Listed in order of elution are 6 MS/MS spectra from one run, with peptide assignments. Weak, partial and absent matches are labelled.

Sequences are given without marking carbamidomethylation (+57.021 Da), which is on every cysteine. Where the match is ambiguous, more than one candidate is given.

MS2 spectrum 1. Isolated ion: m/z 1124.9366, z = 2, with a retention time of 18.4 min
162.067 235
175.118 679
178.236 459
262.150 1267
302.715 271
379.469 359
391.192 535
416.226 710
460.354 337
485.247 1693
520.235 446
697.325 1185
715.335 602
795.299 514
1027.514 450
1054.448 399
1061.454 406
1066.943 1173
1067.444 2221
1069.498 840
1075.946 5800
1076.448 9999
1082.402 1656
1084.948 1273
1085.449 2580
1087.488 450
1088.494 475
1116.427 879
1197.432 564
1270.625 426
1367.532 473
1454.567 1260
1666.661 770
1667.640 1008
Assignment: SATRS[Phospho]PDSGLDCGSEEEESR
Match probability: 98%
Other candidates: n/a
PTMs: phosphorylation on S5 | Molecular formula: C82H134N27O43PS | Mass error: -0.0 ppm | Protein match: RIMS-binding protein 2 (Rimbp2, A0A571BDA2) | Location: 891-910
Identified fragments:
y1 175.118
y2 262.150
y3 391.192
y4 520.235
y9 1082.402
y10 1197.432
y12 1367.532
y13 1454.567
b4 416.226
b7 795.299
b5-H3PO4 485.247
b7-H3PO4 697.325
p-H3PO4 2+ 1075.946
p-NH3 2+ 1116.427
p-H3PO4 2+ isotope 1076.448

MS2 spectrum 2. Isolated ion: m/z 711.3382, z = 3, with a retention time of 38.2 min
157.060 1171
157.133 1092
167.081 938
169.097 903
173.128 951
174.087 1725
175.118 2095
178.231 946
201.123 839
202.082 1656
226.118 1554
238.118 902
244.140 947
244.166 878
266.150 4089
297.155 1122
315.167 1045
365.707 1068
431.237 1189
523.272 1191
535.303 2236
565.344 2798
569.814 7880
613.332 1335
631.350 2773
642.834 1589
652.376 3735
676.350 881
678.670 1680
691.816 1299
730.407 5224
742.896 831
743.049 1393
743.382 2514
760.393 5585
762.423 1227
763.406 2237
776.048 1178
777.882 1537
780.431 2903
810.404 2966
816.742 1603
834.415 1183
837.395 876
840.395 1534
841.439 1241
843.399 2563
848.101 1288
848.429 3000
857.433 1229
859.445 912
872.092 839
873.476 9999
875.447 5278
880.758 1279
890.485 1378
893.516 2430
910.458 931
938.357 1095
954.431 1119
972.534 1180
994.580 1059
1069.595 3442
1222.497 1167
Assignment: SRPSSDLNNS[Phospho]TLQSPAHLK
Match probability: 65%
Other candidates: SRPSS[Phospho]DLNNSTLQSPAHLK (10%); SRPS[Phospho]SDLNNSTLQSPAHLK (10%)
Protein match: Serine/threonine-protein kinase MARK1 (Mark1, Q8VHJ5) | Location: 390-408
Identified fragments, assuming the first:
y5 565.344
y6 652.376
y7 780.431
y8 893.516
y9 994.580
b2 244.140
y7-H2O 762.423
y7-NH3 763.406
y14-H3PO4 2+ 760.393
b8-NH3 840.395
b9-NH3 954.431
p-H3PO4 3+ 678.670

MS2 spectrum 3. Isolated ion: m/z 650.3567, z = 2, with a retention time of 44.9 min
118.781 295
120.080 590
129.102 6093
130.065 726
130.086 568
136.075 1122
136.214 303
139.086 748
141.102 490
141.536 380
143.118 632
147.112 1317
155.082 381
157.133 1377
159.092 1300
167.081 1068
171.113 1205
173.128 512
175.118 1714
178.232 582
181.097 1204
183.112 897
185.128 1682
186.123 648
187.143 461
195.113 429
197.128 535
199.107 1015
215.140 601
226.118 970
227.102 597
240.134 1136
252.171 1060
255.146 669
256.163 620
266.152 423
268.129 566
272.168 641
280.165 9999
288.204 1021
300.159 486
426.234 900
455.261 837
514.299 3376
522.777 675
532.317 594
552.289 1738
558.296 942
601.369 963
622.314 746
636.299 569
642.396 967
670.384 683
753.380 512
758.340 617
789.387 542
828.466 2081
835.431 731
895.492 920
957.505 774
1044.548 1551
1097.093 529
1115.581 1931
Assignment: ALASEWKPEIR
Match probability: 99%
Other candidates: n/a
PTMs: none | Molecular formula: C59H94N16O17 | Mass error: +0.4 ppm | Protein match: Neural cell adhesion molecule 1 (Ncam1, P13595) | Location: 641-651
Identified fragments:
y1 175.118
y2 288.204
y4 514.299
y5 642.396
y6 828.466
y7 957.505
y8 1044.548
y8 2+ 522.777
y9 1115.581
y9 2+ 558.296
b2 185.128
b3 256.163
a2 157.133
imm W 159.092

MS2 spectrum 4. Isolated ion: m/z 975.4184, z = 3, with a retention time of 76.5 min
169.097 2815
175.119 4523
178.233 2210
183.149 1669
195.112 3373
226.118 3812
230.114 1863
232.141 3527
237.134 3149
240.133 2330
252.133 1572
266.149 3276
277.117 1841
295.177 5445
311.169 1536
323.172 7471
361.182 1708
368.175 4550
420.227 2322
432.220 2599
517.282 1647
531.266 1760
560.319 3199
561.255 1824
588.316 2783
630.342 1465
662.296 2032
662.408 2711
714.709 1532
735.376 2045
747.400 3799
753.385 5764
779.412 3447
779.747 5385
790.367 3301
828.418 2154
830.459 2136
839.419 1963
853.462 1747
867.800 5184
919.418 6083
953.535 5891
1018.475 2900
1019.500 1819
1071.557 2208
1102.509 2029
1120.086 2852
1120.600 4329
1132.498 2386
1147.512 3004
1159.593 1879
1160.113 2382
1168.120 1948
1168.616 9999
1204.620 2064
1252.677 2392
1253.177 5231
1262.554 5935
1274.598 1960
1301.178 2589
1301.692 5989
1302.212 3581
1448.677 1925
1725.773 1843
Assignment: LQS[Phospho]DSSSSTQVFESVDEVEQTEAEGR
Match probability: 25%
Other candidates: LQSDSS[Phospho]SSTQVFESVDEVEQTEAEGR (20%); LQSDS[Phospho]SSSTQVFESVDEVEQTEAEGR (15%); LQSDSSS[Phospho]STQVFESVDEVEQTEAEGR (15%)
Identified fragments, assuming the first:
y1 175.119
y2 232.141
y3 361.182
y4 432.220
y5 561.255
y7 790.367
y8 919.418
y9 1018.475
y10 1147.512
y11 1262.554
b3-H3PO4 311.169
b11-H3PO4 1102.509

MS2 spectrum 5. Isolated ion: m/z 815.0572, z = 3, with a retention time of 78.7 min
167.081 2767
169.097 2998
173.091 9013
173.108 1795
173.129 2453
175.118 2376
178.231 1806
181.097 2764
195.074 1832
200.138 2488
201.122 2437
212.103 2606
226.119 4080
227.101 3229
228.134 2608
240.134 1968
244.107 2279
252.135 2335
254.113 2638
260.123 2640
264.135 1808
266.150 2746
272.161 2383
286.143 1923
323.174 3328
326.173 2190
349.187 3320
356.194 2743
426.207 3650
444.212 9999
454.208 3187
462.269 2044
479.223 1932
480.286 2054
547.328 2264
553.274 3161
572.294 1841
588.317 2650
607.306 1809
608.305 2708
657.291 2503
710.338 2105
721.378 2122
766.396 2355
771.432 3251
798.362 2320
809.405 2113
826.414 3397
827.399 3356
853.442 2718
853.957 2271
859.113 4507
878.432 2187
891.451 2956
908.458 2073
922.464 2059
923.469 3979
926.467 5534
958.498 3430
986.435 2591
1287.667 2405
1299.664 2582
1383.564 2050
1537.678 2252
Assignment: EVGWVQQVPNTTT[Phospho]PPATLPSSGP
Match probability: 55%
Other candidates: EVGWVQQVPNT[Phospho]TTPPATLPSSGP (20%); EVGWVQQVPNTT[Phospho]TPPATLPSSGP (15%)
Protein match: Cytoglobin (Cygb, Q9CX80) | Location: 168-190
Identified fragments, assuming the first:
y2 173.091
y3 260.123
y5 444.212
y10 923.469
b3 286.143
b7 827.399
b8 926.467
b4-H2O 454.208
b5-H2O 553.274
b7-H2O 809.405
b8-H2O 908.458
a2 201.122
int PPA 266.150
int VQQ 356.194

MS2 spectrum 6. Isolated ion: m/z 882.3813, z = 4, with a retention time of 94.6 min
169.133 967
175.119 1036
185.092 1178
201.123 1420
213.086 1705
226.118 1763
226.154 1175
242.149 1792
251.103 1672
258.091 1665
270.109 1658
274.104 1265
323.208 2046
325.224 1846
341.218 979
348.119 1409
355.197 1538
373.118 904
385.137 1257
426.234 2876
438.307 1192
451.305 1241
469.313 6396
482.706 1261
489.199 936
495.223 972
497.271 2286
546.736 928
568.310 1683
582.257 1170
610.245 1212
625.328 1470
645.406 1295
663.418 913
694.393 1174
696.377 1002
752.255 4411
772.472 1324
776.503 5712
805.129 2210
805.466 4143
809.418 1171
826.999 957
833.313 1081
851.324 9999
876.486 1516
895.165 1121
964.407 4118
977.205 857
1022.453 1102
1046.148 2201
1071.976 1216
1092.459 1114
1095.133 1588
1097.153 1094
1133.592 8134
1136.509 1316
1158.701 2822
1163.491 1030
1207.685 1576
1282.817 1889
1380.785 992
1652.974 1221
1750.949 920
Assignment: [Acetyl]-VDYSVWDHIEVS[Phospho]DDEDETHPNIDTASLFR
Match probability: 65%
Other candidates: [Acetyl]-VDYSVWDHIEVSDDEDET[Phospho]HPNIDTASLFR (25%)
Protein match: Hsp90 co-chaperone Cdc37 (Cdc37, Q61081) | Location: 2-30
Identified fragments, assuming the first:
y1 175.119
y6 694.393
y7 809.418
y10 1133.592
y18-H3PO4 2+ 1022.453
y19-H3PO4 2+ 1071.976
y20-H3PO4 2+ 1136.509
b4-H2O 489.199

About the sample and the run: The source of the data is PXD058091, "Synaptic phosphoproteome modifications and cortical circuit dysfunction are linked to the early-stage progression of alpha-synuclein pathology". The sample derives from Mus musculus. Cortex homogenized in ammonium bicarbonate with inhibitors, acetone precipitated, reduced/alkylated (iodoethanol), barocycler trypsin digestion, C18 desalting, PolyMAC phosphopeptide enrichment; nanoLC C18 160-min gradient, Orbitrap Fusion Lumos DDA HCD. Peptides were produced with trypsin as the protease. Fragmentation: HCD; instrument: Orbitrap Fusion Lumos.